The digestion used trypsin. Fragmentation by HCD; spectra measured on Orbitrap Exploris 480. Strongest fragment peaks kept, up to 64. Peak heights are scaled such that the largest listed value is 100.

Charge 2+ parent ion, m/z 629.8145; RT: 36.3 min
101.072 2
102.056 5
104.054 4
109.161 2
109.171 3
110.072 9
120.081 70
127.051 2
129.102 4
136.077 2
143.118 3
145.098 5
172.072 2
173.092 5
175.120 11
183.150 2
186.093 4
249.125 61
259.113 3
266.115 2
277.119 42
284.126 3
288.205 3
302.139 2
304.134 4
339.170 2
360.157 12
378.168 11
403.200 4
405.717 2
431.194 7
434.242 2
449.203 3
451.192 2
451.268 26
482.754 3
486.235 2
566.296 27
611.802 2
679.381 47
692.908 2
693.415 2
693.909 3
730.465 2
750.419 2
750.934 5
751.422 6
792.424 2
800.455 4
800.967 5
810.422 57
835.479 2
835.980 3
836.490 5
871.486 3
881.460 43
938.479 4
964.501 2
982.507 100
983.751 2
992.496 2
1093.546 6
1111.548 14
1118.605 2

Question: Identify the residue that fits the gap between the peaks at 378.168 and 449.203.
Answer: Gap of 71.035 observed, consistent with residue mass 71.037 for alanine (A).

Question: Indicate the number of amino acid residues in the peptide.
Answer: A total of 10 residues.

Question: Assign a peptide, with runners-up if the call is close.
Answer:
1. FETAMLDYLR (confident)

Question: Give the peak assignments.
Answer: 982.507 y8, 120.081 F immonium, 249.125 a2, 810.422 y6, 679.381 y5, 881.460 y7, 277.119 b2, 566.296 y4, 451.268 y3, 1111.548 y9, 360.157 b3-H2O, 378.168 b3, 175.120 y1, 431.194 b4-H2O, 1093.546 y9-H2O, 173.092 TA internal, 102.056 E immonium, 145.098 TA-CO internal, 104.054 M immonium, 304.134 TAM internal, 482.754 y8-H2O^2+, 288.205 y2, 449.203 b4, 284.126 ETA-H2O internal, 434.242 y3-NH3, 964.501 y8-H2O, 405.717 y6^2+, 136.077 Y immonium, 302.139 ETA internal